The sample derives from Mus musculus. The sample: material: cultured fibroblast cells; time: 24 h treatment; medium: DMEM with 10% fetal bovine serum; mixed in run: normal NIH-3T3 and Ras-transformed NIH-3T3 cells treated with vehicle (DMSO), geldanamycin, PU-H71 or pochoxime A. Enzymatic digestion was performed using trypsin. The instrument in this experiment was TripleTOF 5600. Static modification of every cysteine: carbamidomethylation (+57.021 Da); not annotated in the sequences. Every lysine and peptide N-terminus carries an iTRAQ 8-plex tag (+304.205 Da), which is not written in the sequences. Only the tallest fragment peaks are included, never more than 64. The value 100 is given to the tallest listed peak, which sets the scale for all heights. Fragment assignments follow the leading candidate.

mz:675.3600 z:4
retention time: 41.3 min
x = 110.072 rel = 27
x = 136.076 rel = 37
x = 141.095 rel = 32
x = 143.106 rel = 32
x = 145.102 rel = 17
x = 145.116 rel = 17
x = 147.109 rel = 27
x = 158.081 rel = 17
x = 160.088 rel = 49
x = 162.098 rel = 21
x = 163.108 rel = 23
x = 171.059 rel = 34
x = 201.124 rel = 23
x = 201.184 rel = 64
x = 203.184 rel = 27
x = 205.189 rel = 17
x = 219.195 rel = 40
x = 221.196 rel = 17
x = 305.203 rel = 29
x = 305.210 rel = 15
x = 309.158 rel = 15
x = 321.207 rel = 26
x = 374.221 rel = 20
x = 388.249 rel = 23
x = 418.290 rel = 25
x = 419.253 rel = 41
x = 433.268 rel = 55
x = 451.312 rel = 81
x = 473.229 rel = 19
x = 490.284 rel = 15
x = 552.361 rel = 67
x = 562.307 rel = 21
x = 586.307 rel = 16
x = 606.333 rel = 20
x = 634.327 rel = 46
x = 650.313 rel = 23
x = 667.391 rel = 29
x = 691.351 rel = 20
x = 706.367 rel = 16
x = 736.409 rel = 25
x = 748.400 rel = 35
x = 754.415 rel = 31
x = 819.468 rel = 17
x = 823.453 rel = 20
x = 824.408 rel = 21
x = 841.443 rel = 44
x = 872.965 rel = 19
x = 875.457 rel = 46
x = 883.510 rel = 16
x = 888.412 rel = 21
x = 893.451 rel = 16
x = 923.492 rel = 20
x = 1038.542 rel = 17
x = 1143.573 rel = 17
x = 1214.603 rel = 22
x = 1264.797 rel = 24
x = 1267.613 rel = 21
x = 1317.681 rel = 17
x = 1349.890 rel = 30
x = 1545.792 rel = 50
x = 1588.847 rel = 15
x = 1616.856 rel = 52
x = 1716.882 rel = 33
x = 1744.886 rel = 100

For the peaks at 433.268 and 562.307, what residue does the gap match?
Subtraction gives 129.039, which matches the residue mass of glutamate (E) (129.043).

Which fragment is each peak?
451.31 = y1 +K, 552.36 = y2 +T, 667.39 = y3 +D, 754.42 = y4 +S, 841.44 = y5 +S, 433.27 = b1 +Q, 562.31 = b2 +E, 691.35 = b3 +E, 1317.68 = b8, 1545.79 = b10 +VE, 1616.86 = b11 +A, 1744.89 = b12 +Q, 736.41 = y4-H2O, 823.45 = y5-H2O, 824.41 = y5-NH3, 1143.57 = b7-H2O, 1716.88 = a12, 305.21 = tag ion

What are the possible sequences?
#1 QEEEDLLRVEAQLSSDTK (0.99)